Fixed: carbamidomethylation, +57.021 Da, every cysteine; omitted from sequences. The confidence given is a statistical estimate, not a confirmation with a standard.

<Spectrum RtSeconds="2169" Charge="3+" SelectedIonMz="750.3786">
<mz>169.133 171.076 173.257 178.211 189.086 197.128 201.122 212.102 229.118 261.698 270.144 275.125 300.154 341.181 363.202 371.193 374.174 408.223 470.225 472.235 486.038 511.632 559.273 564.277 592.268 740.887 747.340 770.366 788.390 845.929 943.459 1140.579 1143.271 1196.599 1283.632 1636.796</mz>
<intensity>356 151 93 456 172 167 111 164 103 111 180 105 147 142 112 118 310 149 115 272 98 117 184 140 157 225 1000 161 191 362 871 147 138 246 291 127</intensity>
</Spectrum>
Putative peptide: STVEAAPNPVSGPVPVPVEEHH (highly likely)
PTMs: none; Formula: C99H153N27O33; Monoisotopic mass: 2248.1124 Da; Precursor mass error: +0.7 ppm; Intensity explained: 78%; Backbone bonds with an ion: 7 of 21; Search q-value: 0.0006; Protein: Histone-like protein Hns (MSMEG_6438, A0R663); Residues: 111-132; Specificity: one end was not made by the enzyme; Order not fixed by the main ion series: S1-T2, V3-A6, P7-N8, P9-V10, G12-V14, P15-V16, P17-H22
Matched peaks:
747.340,y6
943.459,y8
845.929,y16^2
169.133,PV-28 internal
374.174,y6^2
1283.632,y12
472.235,y8^2
1196.599,y11
788.390,y15-18^2
559.273,b6
270.144,b3-18
189.086,b2
197.128,PV internal
212.102,PN internal
770.366,b8
592.268,PVEEH internal
171.076,b2-18
408.223,PNPV internal
300.154,VEA internal
341.181,PVSG internal
371.193,VEAA internal
470.225,b5-18
201.122,TV internal
275.125,y2-18
229.118,VE internal

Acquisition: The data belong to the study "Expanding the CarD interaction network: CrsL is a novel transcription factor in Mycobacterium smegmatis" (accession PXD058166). Biological source: Mycolicibacterium smegmatis. The sample: material: cells; genotype: wild type (untagged); time: stationary phase (24 h); medium: Middlebrook 7H9 with 0.2% glycerol and 0.05% Tween 80; extract: anti-FLAG immunoprecipitation eluate. Protein digestion was performed with trypsin. These are HCD spectra acquired on Orbitrap Fusion Lumos.